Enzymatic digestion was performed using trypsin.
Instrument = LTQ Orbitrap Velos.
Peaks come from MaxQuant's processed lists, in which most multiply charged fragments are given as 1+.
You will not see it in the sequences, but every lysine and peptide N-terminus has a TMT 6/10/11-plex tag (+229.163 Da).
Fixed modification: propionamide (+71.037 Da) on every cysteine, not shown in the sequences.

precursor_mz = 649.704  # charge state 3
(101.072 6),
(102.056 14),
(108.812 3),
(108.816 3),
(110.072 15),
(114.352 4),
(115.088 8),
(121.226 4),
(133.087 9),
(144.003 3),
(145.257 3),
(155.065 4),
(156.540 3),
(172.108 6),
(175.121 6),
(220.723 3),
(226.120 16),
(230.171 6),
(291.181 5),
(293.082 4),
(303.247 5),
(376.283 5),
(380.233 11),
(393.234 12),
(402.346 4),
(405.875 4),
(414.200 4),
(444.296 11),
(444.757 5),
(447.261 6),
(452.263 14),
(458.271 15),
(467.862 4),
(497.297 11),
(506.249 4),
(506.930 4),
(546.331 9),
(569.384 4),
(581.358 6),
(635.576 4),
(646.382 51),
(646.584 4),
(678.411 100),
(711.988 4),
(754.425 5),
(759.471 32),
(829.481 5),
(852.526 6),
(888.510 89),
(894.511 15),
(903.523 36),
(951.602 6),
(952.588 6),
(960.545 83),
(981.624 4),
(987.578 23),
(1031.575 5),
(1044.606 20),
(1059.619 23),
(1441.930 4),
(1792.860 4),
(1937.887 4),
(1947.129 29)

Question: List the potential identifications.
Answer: YPVGIEVGPQPHGVLR, 99%

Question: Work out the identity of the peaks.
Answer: 175.121 is y1; 444.296 is y4; 581.358 is y5; 291.181 is y5^2; 678.411 is y6; 903.523 is y8; 452.263 is y8^2; 960.545 is y9; 1059.619 is y10; 393.234 is b1; 646.382 is b4; 759.471 is b5; 888.510 is b6; 987.578 is b7; 1044.606 is b8; 1947.129 is parent; 226.120 is int(PQ); 101.072 is immonium Q; 102.056 is immonium E; 110.072 is immonium H; 230.171 is whole tag

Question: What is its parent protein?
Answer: Aspartoacylase (Aspa, Q8R3P0), residues 172 to 187.

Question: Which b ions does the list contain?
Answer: b1, b4, b5, b6, b7 and b8.

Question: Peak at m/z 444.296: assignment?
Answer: m/z 444.296 is labelled y4, which refers to the last 4 residues (GVLR), charge 1+.

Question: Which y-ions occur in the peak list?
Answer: y1, y4, y5, y6, y8, y9 and y10.